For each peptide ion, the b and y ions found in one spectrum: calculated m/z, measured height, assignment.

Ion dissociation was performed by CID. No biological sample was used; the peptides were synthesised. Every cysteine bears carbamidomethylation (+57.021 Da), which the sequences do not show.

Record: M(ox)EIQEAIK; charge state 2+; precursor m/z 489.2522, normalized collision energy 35
147.113 89 y1
260.197 236 y2
277.085 376 b2
294.671 9 y5++
331.234 228 y3
351.213 47 y6++
390.169 529 b3
460.277 297 y4
518.228 87 b4
588.335 828 y5
647.271 122 b5
701.419 999 y6
718.308 166 b6
830.462 114 y7
831.392 280 b7

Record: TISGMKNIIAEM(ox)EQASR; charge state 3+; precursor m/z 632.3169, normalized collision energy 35
215.139 65 b2
231.127 2 y4++
262.151 75 y2
295.648 10 y5++
302.171 15 b3
333.188 102 y3
359.193 23 b4
369.166 46 y6++
423.231 84 b8++
433.687 64 y7++
461.247 91 y4
469.206 224 y8++
479.773 72 b9++
490.233 36 b5
515.292 56 b10++
525.748 75 y9++
579.813 48 b11++
590.289 119 y5
618.328 51 b6
639.311 6 y11++
653.331 54 b12++
703.359 41 y12++
717.852 178 b13++
732.371 33 b7
737.325 107 y6
768.879 11 y13++
781.881 141 b14++
797.390 48 y14++
817.400 204 b15++
840.906 999 y15++
845.455 106 b8
860.916 38 b16++
866.367 116 y7
897.448 14 y16++
937.404 204 y8
958.539 127 b9
1029.576 44 b10
1050.488 13 y9
1158.619 20 b11
1277.615 4 y11

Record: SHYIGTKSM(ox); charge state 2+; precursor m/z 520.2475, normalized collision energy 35
166.053 79 y1
225.098 670 b2
251.126 7 b4++
253.085 59 y2
270.128 3 y5++
279.637 4 b5++
330.161 3 b6++
381.180 71 y3
388.162 709 b3
394.208 14 b7++
408.202 8 y7++
437.725 73 b8++
476.731 148 y8++
482.228 85 y4
501.246 295 b4
539.249 530 y5
558.267 46 b5
652.333 617 y6
659.315 41 b6
787.410 59 b7
815.397 999 y7
874.442 82 b8
952.456 1 y8